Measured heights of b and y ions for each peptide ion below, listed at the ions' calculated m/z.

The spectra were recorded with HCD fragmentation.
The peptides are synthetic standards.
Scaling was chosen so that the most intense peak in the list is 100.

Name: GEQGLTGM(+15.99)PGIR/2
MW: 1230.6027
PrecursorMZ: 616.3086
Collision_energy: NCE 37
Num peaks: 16
175.119 26 y1
187.071 47 b2
288.203 3 y2
315.130 12 b3
345.224 4 y3
372.151 15 b4
374.195 1 y7++
442.277 100 y4
485.235 3 b5
586.283 1 b6
589.313 8 y5
646.334 47 y6
747.382 64 y7
860.466 14 y8
917.487 29 y9
1045.546 3 y10

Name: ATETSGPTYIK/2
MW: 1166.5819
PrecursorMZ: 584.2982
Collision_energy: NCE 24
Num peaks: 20
147.113 28 y1
173.092 60 b2
260.197 20 y2
302.135 15 b3
383.211 6 y7++
403.182 26 b4
423.260 11 y3
433.735 3 y8++
490.214 9 b5
498.256 25 y9++
524.308 2 y4
547.236 5 b6
548.780 22 y10++
621.361 31 y5
678.382 80 y6
765.414 88 y7
866.462 100 y8
908.400 5 b9
995.504 78 y9
1021.484 6 b10

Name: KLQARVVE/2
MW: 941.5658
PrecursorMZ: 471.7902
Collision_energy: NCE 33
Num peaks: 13
148.060 5 y1
242.186 6 b2
247.129 4 y2
299.195 5 b5++
348.729 3 b6++
370.245 3 b3
398.264 8 b7++
502.298 3 y4
573.336 22 y5
597.383 5 b5
696.452 5 b6
701.394 100 y6
814.478 97 y7

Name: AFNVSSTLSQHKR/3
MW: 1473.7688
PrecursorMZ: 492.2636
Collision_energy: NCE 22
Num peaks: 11
175.119 1 y1
219.113 15 b2
333.156 8 b3
432.224 3 b4
435.251 1 y7++
478.767 6 y8++
522.283 42 y9++
571.817 24 y10++
628.839 100 y11++
655.363 1 y5
702.373 5 y12++

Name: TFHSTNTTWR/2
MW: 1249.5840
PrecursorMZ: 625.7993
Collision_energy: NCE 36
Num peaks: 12
175.119 17 y1
249.123 2 b2
361.198 4 y2
386.182 19 b3
462.246 4 y3
501.741 32 y8++
563.294 5 y4
575.275 2 y9++
677.337 10 y5
778.384 34 y6
865.416 100 y7
1002.475 28 y8